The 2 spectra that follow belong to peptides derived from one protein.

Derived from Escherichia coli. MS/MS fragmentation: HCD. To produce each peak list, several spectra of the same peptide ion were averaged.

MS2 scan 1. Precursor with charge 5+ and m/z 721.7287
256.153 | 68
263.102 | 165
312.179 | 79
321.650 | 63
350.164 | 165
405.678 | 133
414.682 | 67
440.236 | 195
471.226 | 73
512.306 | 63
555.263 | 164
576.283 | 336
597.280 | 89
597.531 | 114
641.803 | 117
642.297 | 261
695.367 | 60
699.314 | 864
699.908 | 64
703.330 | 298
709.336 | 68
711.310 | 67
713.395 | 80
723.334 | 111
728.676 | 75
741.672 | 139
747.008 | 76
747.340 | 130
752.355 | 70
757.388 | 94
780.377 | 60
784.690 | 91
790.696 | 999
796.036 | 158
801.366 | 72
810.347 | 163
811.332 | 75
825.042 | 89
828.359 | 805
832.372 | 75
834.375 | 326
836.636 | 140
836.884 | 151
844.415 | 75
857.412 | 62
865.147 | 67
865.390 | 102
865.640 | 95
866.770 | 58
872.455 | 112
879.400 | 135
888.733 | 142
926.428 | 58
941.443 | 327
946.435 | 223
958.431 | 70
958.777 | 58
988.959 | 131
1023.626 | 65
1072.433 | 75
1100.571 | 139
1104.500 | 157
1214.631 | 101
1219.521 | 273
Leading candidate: FDSGSTHSSVVDVRPEFAGHAADMYLEGSDQHR - very high
Fragment matches: 312.179 y2 | 440.236 y3 | 555.263 y4 | 642.297 y5 | 321.650 y5 2+ | 699.314 y6 | 350.164 y6 2+ | 828.359 y7 | 414.682 y7 2+ | 941.443 y8 | 471.226 y8 2+ | 711.310 y12 2+ | 796.036 y21 3+ | 263.102 b2 | 1104.500 b11 | 1219.521 b12 | 728.676 b21 3+ | 752.355 b22 3+ | 790.696 b23 3+ | 834.375 b24 3+ | 888.733 b25 3+ | 926.428 b26 3+ | 810.347 y7-H2O | 811.332 y7-NH3 | 405.678 y7-H2O 2+

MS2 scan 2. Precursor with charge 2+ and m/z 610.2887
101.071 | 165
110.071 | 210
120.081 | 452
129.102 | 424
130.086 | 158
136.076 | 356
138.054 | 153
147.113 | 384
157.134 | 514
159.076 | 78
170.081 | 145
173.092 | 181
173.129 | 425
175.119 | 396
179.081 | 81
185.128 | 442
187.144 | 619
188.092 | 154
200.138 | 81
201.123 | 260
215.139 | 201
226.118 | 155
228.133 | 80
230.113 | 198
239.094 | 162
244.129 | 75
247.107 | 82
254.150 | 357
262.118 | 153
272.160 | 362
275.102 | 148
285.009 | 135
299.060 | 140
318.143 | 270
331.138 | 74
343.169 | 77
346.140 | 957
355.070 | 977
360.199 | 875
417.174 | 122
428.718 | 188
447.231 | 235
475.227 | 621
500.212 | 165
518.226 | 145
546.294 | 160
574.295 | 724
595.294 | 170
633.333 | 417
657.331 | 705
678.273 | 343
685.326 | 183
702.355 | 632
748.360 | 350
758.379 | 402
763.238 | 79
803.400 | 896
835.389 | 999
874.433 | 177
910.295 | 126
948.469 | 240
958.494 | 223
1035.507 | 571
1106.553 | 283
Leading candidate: E(-18.01)YAATQVDGQR - very high
Fragment matches: 175.119 y1 | 360.199 y3 | 475.227 y4 | 574.295 y5 | 702.355 y6 | 803.400 y7 | 874.433 y8 | 275.102 b2 | 346.140 b3 | 417.174 b4 | 518.226 b5 | 343.169 y3-NH3 | 685.326 y6-NH3 | 428.718 y8-H2O 2+ | 500.212 b5-H2O | 247.107 a2 | 318.143 a3 | 226.118 int. AAT-H2O | 244.129 int. AAT | 101.071 Imm-Q | 136.076 Imm-Y

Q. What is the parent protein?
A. Isoleucine--tRNA ligase (ileS, P00956).

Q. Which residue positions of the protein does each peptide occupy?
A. EYAATQVDGQR (128-138), FDSGSTHSSVVDVRPEFAGHAADMYLEGSDQHR (535-567).

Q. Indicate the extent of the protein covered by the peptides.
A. 44 out of 938 residues (5%).